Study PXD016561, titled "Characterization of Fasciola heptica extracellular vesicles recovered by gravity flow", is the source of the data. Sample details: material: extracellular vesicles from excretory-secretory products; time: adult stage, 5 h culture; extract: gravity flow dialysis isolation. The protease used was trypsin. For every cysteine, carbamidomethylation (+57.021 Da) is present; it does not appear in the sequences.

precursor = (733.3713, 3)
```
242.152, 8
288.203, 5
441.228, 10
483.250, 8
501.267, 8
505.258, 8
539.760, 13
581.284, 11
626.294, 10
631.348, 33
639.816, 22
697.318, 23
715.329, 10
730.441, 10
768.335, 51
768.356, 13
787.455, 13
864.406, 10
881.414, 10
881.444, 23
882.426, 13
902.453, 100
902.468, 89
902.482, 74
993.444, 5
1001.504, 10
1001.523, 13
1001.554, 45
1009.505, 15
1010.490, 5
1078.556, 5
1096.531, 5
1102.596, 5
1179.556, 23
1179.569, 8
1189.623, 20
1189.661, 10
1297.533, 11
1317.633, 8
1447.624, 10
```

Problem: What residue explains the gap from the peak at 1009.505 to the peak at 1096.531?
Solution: Difference 87.026, in line with serine (S) (residue mass 87.032).

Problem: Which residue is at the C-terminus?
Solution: Arginine [R].

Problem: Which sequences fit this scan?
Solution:
  THQQMAALQSTVDGVTNQLR [almost certain]

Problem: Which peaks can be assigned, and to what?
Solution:
242.152 internal LQ
288.203 y2
441.228 b8^2
501.267 y9^2
505.258 b9^2
539.760 b10-H2O^2
631.348 y5
639.816 b12-H2O^2
697.318 b6
768.335 b7
787.455 y7
864.406 b8-NH3
881.444 b8
902.468 y8
1001.523 y9
1009.505 b9
1096.531 b10
1102.596 y10
1179.556 b11-H2O
1189.623 y11

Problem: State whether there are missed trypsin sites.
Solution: No site was missed.

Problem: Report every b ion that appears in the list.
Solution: b6, b7, b8, b9 and b10.